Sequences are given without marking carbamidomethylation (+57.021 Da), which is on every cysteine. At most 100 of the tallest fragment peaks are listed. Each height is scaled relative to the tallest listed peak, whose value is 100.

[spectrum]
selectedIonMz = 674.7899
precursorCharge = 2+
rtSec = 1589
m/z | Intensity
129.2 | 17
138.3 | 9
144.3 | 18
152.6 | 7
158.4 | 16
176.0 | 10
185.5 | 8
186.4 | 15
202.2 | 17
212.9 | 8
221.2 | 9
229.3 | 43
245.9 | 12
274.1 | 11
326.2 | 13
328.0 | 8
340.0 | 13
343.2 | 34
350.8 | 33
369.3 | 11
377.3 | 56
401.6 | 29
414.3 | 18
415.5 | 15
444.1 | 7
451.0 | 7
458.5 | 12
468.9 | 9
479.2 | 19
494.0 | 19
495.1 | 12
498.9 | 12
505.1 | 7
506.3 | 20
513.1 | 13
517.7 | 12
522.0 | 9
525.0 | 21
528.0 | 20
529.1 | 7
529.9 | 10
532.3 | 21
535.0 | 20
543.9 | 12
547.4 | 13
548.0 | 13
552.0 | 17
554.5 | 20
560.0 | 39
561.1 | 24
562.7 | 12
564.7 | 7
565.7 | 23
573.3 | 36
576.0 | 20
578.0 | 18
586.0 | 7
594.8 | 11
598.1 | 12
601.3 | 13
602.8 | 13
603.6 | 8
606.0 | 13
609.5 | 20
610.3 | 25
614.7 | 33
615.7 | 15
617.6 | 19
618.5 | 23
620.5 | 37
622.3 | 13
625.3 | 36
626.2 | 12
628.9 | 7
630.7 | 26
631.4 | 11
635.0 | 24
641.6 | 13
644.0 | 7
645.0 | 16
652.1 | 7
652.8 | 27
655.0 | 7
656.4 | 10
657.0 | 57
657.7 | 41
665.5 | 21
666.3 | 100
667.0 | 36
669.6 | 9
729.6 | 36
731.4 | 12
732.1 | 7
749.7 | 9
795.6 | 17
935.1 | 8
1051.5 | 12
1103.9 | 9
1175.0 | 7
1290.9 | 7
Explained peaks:
b2	229.3
b3-NH3	326.2
b3	343.2
y3	377.3
b4	414.3
y5	620.5
b7	729.6
ID: NNNADAEDKSDR [very strong, 99%]
PTMs: none; Error: +0.1 ppm; Neutral mass: 1347.565 Da; Order taken from the database: D5-E7, D8-K9, S10-R12

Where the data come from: This one is from Mus musculus. Protease for the digest: trypsin. Note that the data were acquired on Orbitrap Fusion Lumos with HCD fragmentation. Expect fragment mass errors of up to 0.5 m/z.